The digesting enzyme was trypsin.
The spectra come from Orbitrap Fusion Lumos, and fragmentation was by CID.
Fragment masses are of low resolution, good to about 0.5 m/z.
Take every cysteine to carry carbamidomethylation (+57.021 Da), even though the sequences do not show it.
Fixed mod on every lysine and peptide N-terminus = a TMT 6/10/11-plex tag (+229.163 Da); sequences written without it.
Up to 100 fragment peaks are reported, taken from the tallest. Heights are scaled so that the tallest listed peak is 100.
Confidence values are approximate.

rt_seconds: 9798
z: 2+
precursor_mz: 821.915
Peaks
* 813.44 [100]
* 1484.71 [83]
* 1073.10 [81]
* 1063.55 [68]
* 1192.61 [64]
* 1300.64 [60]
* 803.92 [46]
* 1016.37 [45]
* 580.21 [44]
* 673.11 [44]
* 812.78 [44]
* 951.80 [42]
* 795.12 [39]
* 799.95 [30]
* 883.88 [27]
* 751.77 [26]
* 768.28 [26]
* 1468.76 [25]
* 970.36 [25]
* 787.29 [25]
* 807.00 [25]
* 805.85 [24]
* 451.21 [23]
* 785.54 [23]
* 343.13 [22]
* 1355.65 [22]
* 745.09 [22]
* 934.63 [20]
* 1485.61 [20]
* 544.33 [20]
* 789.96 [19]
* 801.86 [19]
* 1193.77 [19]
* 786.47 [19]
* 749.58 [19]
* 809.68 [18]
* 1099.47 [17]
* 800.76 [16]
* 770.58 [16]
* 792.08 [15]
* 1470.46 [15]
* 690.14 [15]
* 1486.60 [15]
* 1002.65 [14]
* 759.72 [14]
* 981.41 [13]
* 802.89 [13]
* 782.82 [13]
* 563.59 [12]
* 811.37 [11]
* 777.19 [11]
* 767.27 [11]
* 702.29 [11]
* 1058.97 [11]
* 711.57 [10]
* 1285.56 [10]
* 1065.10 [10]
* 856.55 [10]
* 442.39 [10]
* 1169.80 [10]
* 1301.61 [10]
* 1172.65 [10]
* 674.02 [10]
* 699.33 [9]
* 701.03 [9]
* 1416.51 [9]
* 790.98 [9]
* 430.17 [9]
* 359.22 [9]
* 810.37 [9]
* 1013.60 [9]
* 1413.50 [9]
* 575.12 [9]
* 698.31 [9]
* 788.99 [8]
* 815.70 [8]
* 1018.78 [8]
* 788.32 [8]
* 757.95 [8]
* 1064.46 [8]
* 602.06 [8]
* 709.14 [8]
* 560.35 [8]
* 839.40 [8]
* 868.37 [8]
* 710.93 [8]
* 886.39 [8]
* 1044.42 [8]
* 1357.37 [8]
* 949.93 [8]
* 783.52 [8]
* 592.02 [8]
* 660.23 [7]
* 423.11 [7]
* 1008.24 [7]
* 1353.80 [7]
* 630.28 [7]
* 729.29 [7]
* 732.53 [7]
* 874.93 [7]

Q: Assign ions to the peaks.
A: 343.13 (b1), 430.17 (b2), 451.21 (y3), 544.33 (b3), 580.21 (y4), 673.11 (b4), 674.02 (b4 isotope), 709.14 (y5), 787.29 (b5), 788.32 (b5 isotope), 812.78 (p-H2O 2+), 970.36 (y7), 1063.55 (b7), 1064.46 (b7 isotope), 1099.47 (y8), 1192.61 (b8), 1193.77 (b8 isotope), 1300.64 (y10), 1301.61 (y10 isotope), 1355.65 (b9), 1468.76 (b10)

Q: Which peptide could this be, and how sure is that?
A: LSNENFEEYLR
Certainty: confident